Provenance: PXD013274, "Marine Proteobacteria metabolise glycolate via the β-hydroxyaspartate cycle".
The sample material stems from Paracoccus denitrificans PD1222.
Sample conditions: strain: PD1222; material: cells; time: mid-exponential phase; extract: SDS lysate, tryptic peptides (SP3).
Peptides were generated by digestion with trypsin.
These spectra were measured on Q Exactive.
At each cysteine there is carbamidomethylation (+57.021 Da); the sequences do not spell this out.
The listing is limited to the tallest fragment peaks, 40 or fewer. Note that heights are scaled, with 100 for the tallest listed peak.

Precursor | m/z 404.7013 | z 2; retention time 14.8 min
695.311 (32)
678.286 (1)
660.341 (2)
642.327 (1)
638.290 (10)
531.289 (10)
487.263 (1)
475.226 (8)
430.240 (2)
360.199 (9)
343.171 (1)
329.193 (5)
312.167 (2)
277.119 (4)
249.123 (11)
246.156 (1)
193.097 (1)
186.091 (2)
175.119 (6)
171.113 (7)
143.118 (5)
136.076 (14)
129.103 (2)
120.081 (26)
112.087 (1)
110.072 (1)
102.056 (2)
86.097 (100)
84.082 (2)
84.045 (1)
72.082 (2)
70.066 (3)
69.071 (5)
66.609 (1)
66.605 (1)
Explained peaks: 86.097 [Imm-L/I], 695.311 [y6+], 136.076 [Imm-Y], 638.290 [y5+], 360.199 [y3+], 475.226 [y4+], 171.113 [b2+], 175.119 [y1+], 143.118 [a2+], 343.171 [y3-NH3+], 246.156 [y2+], 112.087 [Imm-R-NH3], 678.286 [y6-NH3+]
Candidate sequences:
#1 IGYDNAR, 99%
Monoisotopic mass: 807.3875 Da | Precursor error: +0.7 ppm | Matched intensity: 69% | Cleavages seen: 6 of 6 | Organism: Paracoccus denitrificans | Measured neutral mass: 807.388 Da | Residues the ladder does not order: none